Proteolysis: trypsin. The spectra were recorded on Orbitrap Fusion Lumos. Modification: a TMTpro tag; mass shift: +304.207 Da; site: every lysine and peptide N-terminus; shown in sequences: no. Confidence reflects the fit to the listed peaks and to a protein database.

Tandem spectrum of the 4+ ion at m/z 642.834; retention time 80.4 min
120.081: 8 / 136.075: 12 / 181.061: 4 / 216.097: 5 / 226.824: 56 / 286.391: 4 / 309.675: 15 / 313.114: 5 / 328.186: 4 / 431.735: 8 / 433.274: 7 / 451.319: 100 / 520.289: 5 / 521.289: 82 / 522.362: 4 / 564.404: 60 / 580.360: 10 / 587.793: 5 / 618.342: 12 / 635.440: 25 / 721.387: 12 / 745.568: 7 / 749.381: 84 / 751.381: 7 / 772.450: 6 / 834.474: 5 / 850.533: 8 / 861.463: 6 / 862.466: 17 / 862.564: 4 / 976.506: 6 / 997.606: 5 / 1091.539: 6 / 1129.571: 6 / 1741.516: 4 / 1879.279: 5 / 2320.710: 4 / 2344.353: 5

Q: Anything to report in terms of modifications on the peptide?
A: None.

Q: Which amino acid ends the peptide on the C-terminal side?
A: K (lysine).

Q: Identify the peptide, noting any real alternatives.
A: SEPMLNDTESYFNTAIK
Match probability: 99%
Runners-up: none

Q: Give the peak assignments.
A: y1+ at 451.319, b4+ at 749.381, b2+ at 521.289, y2+ at 564.404, y3+ at 635.440, b5+ at 862.466, a4+ at 721.387, b3+ at 618.342, Y immonium at 136.075, F immonium at 120.081, y5+ at 850.533, b6+ at 976.506, b7+ at 1091.539, internal NT at 216.097, y6+ at 997.606, a5+ at 834.474

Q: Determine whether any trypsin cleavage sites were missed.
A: No, none.

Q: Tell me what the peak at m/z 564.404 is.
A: The peak at m/z 564.404 is assigned to y2+, which represents the last 2 residues (IK), charge 1+.

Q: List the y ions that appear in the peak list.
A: y1, y2, y3, y5 and y6.